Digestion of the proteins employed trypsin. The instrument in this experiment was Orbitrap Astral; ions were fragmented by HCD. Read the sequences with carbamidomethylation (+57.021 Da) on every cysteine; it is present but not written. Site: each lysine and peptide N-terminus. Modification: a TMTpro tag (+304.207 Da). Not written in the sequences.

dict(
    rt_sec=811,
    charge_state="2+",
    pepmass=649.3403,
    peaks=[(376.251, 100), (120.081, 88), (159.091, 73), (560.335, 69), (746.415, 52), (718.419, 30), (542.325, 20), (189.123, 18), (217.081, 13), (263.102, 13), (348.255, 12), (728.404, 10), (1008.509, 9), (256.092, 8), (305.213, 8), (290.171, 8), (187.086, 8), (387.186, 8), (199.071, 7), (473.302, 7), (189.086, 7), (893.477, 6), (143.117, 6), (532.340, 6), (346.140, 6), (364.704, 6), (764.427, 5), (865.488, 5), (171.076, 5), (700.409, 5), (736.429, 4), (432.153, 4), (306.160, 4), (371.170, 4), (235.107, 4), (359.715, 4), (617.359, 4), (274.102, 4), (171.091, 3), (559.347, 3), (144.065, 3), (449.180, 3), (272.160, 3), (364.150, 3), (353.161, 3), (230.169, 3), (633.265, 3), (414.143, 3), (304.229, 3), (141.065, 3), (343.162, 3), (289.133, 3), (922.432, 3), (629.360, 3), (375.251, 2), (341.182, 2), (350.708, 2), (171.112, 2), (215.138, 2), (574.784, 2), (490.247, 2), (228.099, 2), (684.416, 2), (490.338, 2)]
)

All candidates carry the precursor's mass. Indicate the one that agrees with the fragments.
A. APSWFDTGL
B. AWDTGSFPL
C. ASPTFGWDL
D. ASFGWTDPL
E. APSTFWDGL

A
Matched b and y ions: 9 for A, 2 for B, 4 for C, 2 for D and 5 for E.

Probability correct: 99%
What each peak is: 120.081 (imm(F)); 159.091 (imm(W)); 171.112 (y2-H2O); 189.086 (internal DT-CO); 189.123 (y2); 199.071 (internal DT-H2O); 217.081 (internal DT); 235.107 (internal FD-CO); 256.092 (internal DTG-H2O); 263.102 (internal FD); 272.160 (y3-H2O); 274.102 (internal DTG); 290.171 (y3); 305.213 (intact tag); 346.140 (internal FDT-H2O); 348.255 (a1); 353.161 (internal PSW-H2O); 364.150 (internal FDT); 371.170 (internal PSW); 376.251 (b1); 387.186 (y4-H2O); 449.180 (internal WFD); 473.302 (b2); 532.340 (a3); 542.325 (b3-H2O); 560.335 (b3); 633.265 (internal PSWFD); 718.419 (a4); 728.404 (b4-H2O); 746.415 (b4); 865.488 (a5); 893.477 (b5); 922.432 (y8); 1008.509 (b6)